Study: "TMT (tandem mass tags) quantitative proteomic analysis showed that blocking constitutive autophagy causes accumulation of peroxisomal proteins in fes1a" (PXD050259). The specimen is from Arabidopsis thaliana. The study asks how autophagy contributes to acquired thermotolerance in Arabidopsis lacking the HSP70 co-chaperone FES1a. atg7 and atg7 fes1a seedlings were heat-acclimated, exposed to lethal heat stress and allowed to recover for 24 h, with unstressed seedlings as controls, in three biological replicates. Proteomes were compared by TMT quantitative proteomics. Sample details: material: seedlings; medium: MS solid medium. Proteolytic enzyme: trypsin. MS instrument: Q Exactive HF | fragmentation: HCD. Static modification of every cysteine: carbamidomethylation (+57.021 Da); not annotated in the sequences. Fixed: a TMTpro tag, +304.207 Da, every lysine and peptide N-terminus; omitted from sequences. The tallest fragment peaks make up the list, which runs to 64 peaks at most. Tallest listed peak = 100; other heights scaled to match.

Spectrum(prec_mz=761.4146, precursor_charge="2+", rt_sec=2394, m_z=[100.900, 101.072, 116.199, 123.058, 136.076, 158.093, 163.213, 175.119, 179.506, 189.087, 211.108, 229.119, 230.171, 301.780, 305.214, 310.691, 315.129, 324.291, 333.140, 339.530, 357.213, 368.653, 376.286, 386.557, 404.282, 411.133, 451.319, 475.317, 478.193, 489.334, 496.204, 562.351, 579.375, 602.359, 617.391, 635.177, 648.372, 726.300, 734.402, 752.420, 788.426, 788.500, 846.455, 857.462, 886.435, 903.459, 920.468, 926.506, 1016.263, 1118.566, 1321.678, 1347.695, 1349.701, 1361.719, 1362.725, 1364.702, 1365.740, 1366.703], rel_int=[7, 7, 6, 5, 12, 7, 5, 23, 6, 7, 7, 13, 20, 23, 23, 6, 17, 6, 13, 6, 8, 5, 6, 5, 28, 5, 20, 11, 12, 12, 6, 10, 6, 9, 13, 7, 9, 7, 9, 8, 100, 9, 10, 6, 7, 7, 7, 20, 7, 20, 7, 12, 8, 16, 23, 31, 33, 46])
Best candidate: VASGN(+0.98)GEQVLSR, 0.99
Formula: C57[13C]7H109N17[15N]2O23 | Calculated mass: 1520.8119 Da | Precursor mass error: +1.8 ppm | Backbone bonds with an ion: 7 of 11 | Order not fixed by the main ion series: G6-E7, Q8-S11
Peak assignments: 101.072 (Q immonium); 158.093 (y1-NH3); 175.119 (y1); 305.214 (intact tag); 315.129 (GEQ internal); 376.286 (a1); 404.282 (b1); 475.317 (b2); 562.351 (b3); 602.359 (y5); 734.402 (b5); 752.420 (prec-H2O 2+); 788.426 (y7); 886.435 (y8-NH3); 903.459 (y8); 920.468 (b7); 1118.566 (y11); 1347.695 (b11)